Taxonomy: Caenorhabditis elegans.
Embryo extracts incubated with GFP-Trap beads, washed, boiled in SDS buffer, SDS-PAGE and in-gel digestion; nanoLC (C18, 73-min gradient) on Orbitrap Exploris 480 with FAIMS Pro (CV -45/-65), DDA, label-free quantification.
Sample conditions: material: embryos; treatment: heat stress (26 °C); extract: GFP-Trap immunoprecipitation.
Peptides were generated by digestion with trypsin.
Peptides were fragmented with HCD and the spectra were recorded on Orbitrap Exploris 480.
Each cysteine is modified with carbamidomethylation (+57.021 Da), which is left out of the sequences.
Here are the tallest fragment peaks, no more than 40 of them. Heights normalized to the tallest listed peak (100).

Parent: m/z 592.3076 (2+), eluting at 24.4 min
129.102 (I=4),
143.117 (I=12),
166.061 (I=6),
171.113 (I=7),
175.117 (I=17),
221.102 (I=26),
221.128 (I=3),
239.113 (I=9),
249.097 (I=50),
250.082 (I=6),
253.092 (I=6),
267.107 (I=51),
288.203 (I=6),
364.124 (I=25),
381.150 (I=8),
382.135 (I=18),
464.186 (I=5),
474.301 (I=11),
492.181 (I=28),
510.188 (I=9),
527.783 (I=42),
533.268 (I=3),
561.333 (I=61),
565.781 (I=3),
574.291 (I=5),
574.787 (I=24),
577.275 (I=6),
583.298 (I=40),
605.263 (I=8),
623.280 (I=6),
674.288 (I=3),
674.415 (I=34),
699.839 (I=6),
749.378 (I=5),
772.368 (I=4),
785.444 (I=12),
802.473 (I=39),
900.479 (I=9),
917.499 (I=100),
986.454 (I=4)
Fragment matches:
917.499  y8
561.333  y5
267.107  b2
249.097  b2-H2O
527.783  y9^2
583.298  parent-H2O^2
802.473  y7
674.415  y6
492.181  b4-H2O
364.124  b3-H2O
382.135  b3
175.117  y1
785.444  y7-NH3
474.301  y4
510.188  b4
900.479  y8-NH3
239.113  a2
381.150  HDQ internal
605.263  b5-H2O
288.203  y2
623.280  b5
253.092  HD internal
Top candidate: EHDQISSVLR
Posterior probability: 99%
PTMs: none; Molecular formula: C49H82N16O18; Monoisotopic mass: 1182.5993 Da; Error: +1.1 ppm; Cleavages seen: 8 of 9; Measured neutral mass: 1182.601 Da